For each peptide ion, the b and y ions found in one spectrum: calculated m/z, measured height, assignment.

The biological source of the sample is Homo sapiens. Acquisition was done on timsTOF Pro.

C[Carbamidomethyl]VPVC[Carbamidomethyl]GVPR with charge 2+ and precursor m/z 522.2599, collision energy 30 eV
(272.172,140) [y2] (357.159,156) [b3] (428.262,100) [y4]
(588.292,652) [y5] (687.361,89) [y6] (784.413,999) [y7]
(883.482,64) [y8]

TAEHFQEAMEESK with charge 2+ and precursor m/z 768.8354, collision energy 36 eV
(363.187,850) [y3] (439.194,526) [b4] (492.230,535) [y4]
(586.262,833) [b5] (623.271,587) [y5] (694.308,543) [y6]
(714.321,999) [b6] (823.350,561) [y7] (843.363,386) [b7]
(914.400,280) [b8] (951.409,377) [y8] (1045.441,552) [b9]
(1098.477,622) [y9] (1174.483,447) [b10] (1235.536,657) [y10]
(1364.579,403) [y11]

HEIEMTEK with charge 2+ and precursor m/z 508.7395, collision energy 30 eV
(267.109,966) [b2] (377.203,317) [y3] (380.193,439) [b3]
(509.235,747) [b4] (637.286,634) [y5] (640.276,999) [b5]
(741.324,536) [b6] (750.370,195) [y6] (879.413,341) [y7]

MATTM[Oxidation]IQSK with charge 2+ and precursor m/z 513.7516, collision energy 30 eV
(304.133,609) [b3] (362.203,359) [y3] (475.287,968) [y4]
(622.323,882) [y5] (665.300,70) [b6] (723.371,585) [y6]
(824.418,999) [y7] (880.390,624) [b8] (895.455,937) [y8]

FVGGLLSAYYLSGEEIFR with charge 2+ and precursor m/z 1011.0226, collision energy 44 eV
(361.187,871) [b4] (474.271,953) [b5] (587.355,779) [b6]
(674.387,999) [b7] (745.424,586) [b8] (750.378,962) [y6]
(837.410,376) [y7] (908.488,861) [b9] (950.494,339) [y8]
(1071.551,532) [b10] (1113.557,641) [y9] (1276.621,467) [y10]
(1434.690,92) [y12]

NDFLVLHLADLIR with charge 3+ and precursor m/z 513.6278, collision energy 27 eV
(377.146,450) [b3] (401.287,444) [y3] (419.251,899) [y7(2+)]
(475.793,765) [y8(2+)] (516.314,637) [y4] (525.327,695) [y9(2+)]
(581.869,812) [y10(2+)] (587.351,538) [y5] (655.403,695) [y11(2+)]
(700.435,999) [y6] (837.494,678) [y7] (950.578,427) [y8]
(1049.647,356) [y9]

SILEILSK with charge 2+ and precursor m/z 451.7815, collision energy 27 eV
(234.145,392) [y2] (347.229,312) [y3] (460.313,578) [y4]
(556.334,253) [b5] (589.356,797) [y5] (702.440,999) [y6]
(815.524,501) [y7]

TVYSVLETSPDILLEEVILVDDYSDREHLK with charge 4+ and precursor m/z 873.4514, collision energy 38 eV
(260.197,365) [y2] (451.219,507) [b4] (550.287,745) [b5]
(663.371,583) [b6] (682.399,375) [y5] (688.826,573) [y11(2+)]
(745.368,563) [y12(2+)] (792.414,390) [b7] (801.910,487) [y13(2+)]
(851.444,898) [y14(2+)] (884.458,254) [y7] (915.965,563) [y15(2+)]
(980.487,345) [y16(2+)] (980.494,649) [b9] (1037.029,999) [y17(2+)]
(1047.522,421) [y8] (1093.571,284) [y18(2+)] (1162.549,223) [y9]
(1192.573,274) [b11] (1256.152,360) [y21(2+)] (1277.576,193) [y10]
(1305.657,299) [b12] (1350.192,401) [y23(2+)] (1376.644,147) [y11]
(1602.812,213) [y13]

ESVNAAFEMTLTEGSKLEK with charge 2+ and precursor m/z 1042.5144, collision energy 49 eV
(430.193,657) [b4] (501.230,810) [b5] (517.334,801) [y4]
(572.267,909) [b6] (604.366,639) [y5] (719.336,900) [b7]
(790.430,180) [y7] (848.378,504) [b8] (891.478,999) [y8]
(979.419,585) [b9] (1004.562,711) [y9] (1105.610,702) [y10]

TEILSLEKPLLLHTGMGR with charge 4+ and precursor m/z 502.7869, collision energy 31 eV
(231.098,385) [b2] (386.200,527) [y7(2+)] (420.202,428) [y4]
(442.742,579) [y8(2+)] (499.284,619) [y9(2+)] (521.250,999) [y5]
(544.298,274) [b5] (547.811,448) [y10(2+)] (611.858,341) [y11(2+)]
(658.309,392) [y6] (771.393,611) [y7] (776.437,341) [y14(2+)]
(786.424,416) [b7] (832.979,345) [y15(2+)] (884.477,321) [y8]
(997.561,345) [y9] (1094.614,535) [y10] (1222.709,178) [y11]

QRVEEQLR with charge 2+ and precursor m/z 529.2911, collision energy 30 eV
(416.262,968) [y3] (513.278,762) [b4] (545.304,999) [y4]
(642.321,435) [b5] (674.347,915) [y5] (770.379,549) [b6]
(773.415,618) [y6] (883.463,435) [b7]

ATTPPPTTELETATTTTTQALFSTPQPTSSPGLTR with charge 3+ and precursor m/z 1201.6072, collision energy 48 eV
(543.325,425) [y5] (570.804,999) [y11(2+)] (717.389,482) [y7]
(818.437,914) [y8] (915.489,666) [y9] (1009.520,390) [b10]
(1138.563,588) [b11] (1140.601,567) [y11] (1239.610,510) [b12]
(1328.680,489) [y13] (1411.695,227) [b14] (1475.749,149) [y14]